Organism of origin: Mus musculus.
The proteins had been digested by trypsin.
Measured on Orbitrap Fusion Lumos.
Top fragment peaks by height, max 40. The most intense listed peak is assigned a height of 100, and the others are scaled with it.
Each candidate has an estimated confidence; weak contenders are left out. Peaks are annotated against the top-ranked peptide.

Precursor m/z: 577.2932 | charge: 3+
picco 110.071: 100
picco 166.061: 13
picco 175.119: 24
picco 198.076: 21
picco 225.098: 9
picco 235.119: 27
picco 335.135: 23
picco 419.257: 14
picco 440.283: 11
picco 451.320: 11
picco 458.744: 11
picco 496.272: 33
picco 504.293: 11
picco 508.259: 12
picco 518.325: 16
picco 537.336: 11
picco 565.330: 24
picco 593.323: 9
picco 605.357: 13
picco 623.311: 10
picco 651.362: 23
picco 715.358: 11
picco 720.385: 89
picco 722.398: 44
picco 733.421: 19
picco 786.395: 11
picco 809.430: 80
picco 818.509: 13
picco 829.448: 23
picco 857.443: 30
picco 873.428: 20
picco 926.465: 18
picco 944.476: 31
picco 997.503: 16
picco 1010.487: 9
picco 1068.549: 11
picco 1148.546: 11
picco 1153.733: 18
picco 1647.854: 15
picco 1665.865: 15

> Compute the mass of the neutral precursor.
Neutral mass: 1728.858 Da; formula: (m/z − 1.00728) × 3.

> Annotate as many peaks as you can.
175.119  y1 +R
715.358  y5
786.395  y6 +A
873.428  y7 +S
1010.487  y8 +H
419.257  b2 +[TMTpro]-GG
518.325  b3 +V
605.357  b4 +S
720.385  b5 +D
857.443  b6 +H
944.476  b7 +S
508.259  b8 2+ +A
504.293  y4-CH4SO
651.362  y5-CH4SO
722.398  y6-CH4SO
809.430  y7-CH4SO
1148.546  y10-CH4SO
926.465  b7-H2O
997.503  b8-H2O
829.448  a6
225.098  internal HS
110.071  H immonium

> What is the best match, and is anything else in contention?
[TMTpro]-GGVSDHSAFM[Oxidation]FVR, probability 0.99

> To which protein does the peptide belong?
Myomesin 2 (Myom2, Q14BI5), residues 361 to 373.

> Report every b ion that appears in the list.
b2, b3, b4, b5, b6, b7 and b8.

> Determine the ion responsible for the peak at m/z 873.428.
Peak m/z 873.428 -> y7: the last 7 residues (SAFMFVR), charge 1+.

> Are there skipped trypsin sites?
Count: 0.